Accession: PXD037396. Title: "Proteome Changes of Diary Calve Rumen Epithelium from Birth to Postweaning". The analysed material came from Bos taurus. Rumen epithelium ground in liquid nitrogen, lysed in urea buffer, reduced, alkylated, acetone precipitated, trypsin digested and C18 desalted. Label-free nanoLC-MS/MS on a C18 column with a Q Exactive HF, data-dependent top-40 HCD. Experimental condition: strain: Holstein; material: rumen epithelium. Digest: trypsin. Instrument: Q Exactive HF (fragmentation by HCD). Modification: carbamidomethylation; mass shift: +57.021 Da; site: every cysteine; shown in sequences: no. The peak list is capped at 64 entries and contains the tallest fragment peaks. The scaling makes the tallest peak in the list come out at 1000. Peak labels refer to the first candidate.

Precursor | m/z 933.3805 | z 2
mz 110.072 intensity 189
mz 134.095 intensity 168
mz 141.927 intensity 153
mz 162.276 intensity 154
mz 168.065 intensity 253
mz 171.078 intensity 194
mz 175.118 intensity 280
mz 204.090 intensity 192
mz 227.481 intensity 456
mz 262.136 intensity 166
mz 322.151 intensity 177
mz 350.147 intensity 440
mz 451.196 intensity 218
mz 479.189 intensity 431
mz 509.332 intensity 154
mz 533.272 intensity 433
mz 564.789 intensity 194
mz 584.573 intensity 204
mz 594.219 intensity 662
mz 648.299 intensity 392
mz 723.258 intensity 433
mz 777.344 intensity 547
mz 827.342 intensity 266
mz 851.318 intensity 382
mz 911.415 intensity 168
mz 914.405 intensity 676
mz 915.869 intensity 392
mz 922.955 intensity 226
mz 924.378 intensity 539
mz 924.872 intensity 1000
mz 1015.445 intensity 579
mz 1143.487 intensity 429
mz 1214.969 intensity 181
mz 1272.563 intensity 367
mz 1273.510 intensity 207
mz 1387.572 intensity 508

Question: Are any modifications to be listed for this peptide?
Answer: Yes. To report: cyclisation to pyroglutamate on the N-terminus.

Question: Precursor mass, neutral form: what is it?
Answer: Take the m/z, subtract 1.00728, multiply what remains by 2, and you get 1864.746 Da.

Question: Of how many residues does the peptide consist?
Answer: It contains 15 residues.

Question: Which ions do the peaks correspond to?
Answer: immonium H (110.072), y_1 (175.118), a_3 (322.151), b_3 (350.147), a_4 (451.196), b_4 (479.189), y_4 (533.272), b_5 (594.219), y_5 (648.299), b_6 (723.258), y_6 (777.344), y_13++ (827.342), b_7 (851.318), y_7 (914.405), parent-H2O++ (924.378), parent-NH3++ (924.872), y_8 (1015.445), y_9 (1143.487), y_10 (1272.563), y_11 (1387.572)

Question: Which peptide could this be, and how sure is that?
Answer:
* [-17.0265]-QTHEDEQTHEDEQTR (0.99)

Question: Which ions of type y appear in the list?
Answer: y1, y4, y5, y6, y7, y8, y9, y10, y11 and y13.

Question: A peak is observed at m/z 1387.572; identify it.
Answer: The peak at m/z 1387.572 is assigned to y_11, which represents the last 11 residues (DEQTHEDEQTR), charge 1+.

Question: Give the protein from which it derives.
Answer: Repetin (RPTN, A0A3Q1M4I0), residues 1111 to 1125.